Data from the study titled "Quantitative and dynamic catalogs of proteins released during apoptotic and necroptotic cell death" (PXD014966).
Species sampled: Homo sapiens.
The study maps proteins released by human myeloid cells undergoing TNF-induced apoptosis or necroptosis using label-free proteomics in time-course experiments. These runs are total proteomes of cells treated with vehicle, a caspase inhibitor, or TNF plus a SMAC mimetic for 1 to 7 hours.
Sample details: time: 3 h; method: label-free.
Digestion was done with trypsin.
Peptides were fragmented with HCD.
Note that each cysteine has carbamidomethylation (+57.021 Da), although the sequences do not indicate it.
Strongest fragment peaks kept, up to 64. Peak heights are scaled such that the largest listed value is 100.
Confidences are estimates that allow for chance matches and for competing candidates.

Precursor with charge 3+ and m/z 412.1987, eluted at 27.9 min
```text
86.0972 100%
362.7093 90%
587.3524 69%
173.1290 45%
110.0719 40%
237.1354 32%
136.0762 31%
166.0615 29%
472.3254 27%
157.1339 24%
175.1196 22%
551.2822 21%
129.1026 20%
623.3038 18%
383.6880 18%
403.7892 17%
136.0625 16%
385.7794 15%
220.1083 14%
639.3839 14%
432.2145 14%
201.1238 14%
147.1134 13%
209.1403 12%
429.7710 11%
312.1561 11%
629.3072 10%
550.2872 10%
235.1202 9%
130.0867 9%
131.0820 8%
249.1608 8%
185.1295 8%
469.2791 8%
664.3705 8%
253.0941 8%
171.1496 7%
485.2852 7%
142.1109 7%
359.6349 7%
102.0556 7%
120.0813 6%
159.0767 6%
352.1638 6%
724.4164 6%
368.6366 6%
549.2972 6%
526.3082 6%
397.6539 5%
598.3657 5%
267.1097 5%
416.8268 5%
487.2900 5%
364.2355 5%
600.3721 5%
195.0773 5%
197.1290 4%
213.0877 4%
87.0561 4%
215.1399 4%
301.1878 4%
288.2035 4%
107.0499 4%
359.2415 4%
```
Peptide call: EELPHCPAGPK - highly likely
PTMs: only the fixed ones
Calculated mass: 1233.5812 Da
Bonds covered: 6 of 10
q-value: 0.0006
From protein: E3 ubiquitin-protein ligase MYCBP2 (MYCBP2, O75592)
Residues: 4633-4643
Organism: Homo sapiens
Peak identities: 86.10 [Imm-L/I], 102.06 [a1], 110.07 [Imm-H], 129.10 [y1-18], 130.09 [y1-17], 147.11 [y1], 301.19 [y3], 383.69 [y7(2+)], 432.21 [y8(2+)], 469.28 [y5], 629.31 [y6]